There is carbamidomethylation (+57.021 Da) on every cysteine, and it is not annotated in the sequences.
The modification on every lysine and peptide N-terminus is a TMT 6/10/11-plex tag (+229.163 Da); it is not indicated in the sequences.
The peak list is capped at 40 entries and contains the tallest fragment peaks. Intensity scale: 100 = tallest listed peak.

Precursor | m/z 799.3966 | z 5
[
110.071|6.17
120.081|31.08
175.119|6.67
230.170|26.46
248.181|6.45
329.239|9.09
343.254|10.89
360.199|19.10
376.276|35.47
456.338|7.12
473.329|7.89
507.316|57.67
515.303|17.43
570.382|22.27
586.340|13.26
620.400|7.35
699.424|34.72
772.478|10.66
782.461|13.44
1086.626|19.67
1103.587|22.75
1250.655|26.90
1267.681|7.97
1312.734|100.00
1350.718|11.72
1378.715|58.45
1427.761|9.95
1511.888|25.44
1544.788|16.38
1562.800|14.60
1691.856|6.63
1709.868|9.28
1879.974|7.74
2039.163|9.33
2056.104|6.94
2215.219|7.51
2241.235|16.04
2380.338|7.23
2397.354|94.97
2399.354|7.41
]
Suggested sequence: FRCPEALFQPSFLGMESCGIHETTFNSIMK, 0.90
Precursor error: -0.8 ppm
Cleavages seen: 9 of 29
Labelled peaks:
| m/z | ion |
|---|---|
| 110.07 | immonium H |
| 120.08 | immonium F |
| 230.17 | whole tag |
| 376.28 | y1 |
| 507.32 | y2 |
| 620.40 | y3 |
| 1103.59 | b7 |
| 1250.66 | b8 |
| 1350.72 | a9 |
| 1378.72 | b9 |
| 1544.79 | b11-H2O |
| 1562.80 | b11 |
| 1691.86 | b12-H2O |
| 1709.87 | b12 |
| 1879.97 | b14 |

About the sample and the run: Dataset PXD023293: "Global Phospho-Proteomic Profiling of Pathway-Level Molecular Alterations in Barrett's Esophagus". Sampled organism(s): Homo sapiens. Cleavage enzyme: trypsin. MS instrument: Q Exactive HF-X. Multiply charged fragments may be listed at their singly charged m/z, since the data were charge-deconvoluted.